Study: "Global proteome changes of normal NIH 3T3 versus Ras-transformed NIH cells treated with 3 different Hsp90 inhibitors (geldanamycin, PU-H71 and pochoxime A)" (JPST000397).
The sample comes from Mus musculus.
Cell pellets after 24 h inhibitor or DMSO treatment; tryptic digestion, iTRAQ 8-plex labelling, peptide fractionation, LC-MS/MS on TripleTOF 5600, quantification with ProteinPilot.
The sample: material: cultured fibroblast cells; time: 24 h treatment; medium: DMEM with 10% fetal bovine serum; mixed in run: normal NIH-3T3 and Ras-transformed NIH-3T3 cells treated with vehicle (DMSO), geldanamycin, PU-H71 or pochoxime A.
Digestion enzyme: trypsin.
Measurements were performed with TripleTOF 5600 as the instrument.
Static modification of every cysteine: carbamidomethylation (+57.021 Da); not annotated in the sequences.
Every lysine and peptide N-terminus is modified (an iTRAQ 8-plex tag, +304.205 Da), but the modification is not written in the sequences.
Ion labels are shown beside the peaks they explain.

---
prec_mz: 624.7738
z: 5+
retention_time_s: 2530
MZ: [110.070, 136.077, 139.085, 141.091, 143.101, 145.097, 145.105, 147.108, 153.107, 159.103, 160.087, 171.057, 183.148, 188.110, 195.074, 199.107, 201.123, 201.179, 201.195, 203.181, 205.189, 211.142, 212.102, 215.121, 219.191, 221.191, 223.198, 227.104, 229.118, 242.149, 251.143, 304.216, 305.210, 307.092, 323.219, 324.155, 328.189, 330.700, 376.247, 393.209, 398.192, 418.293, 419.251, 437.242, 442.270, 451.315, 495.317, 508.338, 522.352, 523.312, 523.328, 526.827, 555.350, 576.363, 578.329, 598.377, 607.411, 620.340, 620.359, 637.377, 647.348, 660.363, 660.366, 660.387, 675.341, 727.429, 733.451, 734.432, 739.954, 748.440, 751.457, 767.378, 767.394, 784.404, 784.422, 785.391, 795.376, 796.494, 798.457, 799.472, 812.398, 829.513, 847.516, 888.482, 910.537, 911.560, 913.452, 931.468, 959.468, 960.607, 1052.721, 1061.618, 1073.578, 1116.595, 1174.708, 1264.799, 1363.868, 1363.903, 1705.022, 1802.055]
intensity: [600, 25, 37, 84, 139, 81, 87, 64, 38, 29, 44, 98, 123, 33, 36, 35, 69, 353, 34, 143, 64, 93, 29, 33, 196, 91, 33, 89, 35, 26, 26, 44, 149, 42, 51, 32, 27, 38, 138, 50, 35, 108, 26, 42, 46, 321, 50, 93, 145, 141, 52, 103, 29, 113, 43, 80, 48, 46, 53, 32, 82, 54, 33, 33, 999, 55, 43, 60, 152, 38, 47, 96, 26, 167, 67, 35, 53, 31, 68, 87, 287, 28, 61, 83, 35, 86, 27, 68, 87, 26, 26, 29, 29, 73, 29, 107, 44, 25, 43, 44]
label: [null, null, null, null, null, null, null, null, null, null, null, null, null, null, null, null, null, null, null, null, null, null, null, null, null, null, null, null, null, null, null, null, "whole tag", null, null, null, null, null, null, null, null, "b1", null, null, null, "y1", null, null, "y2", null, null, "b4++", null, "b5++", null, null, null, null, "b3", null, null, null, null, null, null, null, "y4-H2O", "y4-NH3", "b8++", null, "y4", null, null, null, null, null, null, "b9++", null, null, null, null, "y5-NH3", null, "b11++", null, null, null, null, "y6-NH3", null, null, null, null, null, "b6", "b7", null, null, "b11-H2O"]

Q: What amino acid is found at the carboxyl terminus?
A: Lysine, written K.

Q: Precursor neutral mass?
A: The expression (m/z − 1.00728) × 5 evaluates to 3118.833 Da.

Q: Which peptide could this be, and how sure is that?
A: ISDKVLVDINNPEPLIQTAK
Probability: 99%

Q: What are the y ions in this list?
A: y1, y2 and y4.

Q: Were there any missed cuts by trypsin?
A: 1 in total, after K4.

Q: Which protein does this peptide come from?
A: T-complex protein 1 subunit epsilon (Cct5, P80316), residues 151 to 170.

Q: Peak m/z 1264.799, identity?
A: m/z 1264.799: b6, the first 6 residues (ISDKVL), charge 1+.